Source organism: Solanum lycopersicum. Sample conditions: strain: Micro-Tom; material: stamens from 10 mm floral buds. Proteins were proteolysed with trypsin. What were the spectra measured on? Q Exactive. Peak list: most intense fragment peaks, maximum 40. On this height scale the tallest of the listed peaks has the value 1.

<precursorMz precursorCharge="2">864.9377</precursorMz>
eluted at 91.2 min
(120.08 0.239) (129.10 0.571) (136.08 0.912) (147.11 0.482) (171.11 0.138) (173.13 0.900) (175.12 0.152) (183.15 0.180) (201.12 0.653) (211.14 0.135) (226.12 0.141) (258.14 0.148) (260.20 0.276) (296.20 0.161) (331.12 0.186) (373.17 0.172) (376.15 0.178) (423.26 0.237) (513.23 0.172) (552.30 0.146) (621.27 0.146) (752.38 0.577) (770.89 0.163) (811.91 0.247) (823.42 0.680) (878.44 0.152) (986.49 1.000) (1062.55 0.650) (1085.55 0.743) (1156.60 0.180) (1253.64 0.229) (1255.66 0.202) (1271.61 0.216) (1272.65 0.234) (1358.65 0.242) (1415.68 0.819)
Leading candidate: ISIGSDAVYAAEEYLK, probability 0.99
Molecular formula: C78H121N17O27; Mass error: -0.5 ppm; Cleavages seen: 13 of 15; Source protein: Imidazole glycerol phosphate synthase hisHF (LOC101268295, A0A3Q7IC89); Position in protein: 401-416; Precursor neutral mass: 1727.861 Da; Residues the ladder does not order: I1-S2, A11-E12
Labelled peaks:
y1-18 129.10
immonium Y 136.08
y1 147.11
int IG 171.11
a2 173.13
b2 201.12
int SIG 258.14
y2 260.20
b3-18 296.20
int GSDA 331.12
int IGSD 373.17
y3 423.26
y4 552.30
y6 752.38
y7 823.42
y8 986.49
y9 1085.55
y10 1156.60
y11 1271.61
y12 1358.65
y13 1415.68